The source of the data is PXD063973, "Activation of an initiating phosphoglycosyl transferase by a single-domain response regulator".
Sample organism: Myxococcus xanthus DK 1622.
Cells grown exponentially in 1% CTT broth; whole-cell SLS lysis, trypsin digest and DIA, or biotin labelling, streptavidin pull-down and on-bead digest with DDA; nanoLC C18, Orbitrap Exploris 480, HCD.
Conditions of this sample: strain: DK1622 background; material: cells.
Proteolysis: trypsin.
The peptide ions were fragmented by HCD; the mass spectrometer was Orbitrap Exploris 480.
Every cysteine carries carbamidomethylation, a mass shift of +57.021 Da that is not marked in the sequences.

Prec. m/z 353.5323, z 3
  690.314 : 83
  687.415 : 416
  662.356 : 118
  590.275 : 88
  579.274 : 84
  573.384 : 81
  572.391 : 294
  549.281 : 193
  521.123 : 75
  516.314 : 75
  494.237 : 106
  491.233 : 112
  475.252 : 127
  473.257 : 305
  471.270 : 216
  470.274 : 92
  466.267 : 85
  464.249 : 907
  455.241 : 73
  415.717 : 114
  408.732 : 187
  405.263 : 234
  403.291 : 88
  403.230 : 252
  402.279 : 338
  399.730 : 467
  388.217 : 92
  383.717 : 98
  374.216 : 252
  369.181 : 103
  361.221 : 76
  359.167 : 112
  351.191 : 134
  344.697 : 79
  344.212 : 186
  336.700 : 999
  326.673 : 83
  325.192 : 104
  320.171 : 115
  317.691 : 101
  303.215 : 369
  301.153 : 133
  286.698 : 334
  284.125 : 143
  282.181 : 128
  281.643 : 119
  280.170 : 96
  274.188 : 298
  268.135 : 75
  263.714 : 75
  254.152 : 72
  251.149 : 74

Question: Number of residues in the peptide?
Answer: It contains 9 residues.

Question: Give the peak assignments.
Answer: [(303.215, "y(2) +KR"), (402.279, "y(3) +V"), (572.391, "y(5) +GL"), (286.698, "y(5)(2+)"), (687.415, "y(6) +D"), (344.212, "y(6)(2+)"), (408.732, "y(7)(2+) +E"), (473.257, "y(8)(2+) +E"), (399.730, "y(7)-18(2+)"), (464.249, "y(8)-18(2+)")]

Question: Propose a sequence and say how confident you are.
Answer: LEEDGLVKR
Certainty: secure, 99%
Other candidates: n/a

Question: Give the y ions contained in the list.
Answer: y2, y3, y5, y6, y7 and y8.

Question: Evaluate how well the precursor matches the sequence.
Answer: Calculation gives m/z 353.5329, hence an error of -1.6 ppm.

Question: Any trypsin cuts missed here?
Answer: Count: 1. Location: after K8.

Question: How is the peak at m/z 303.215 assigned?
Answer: The signal at m/z 303.215 corresponds to y(2), namely the last 2 residues (KR), charge 1+.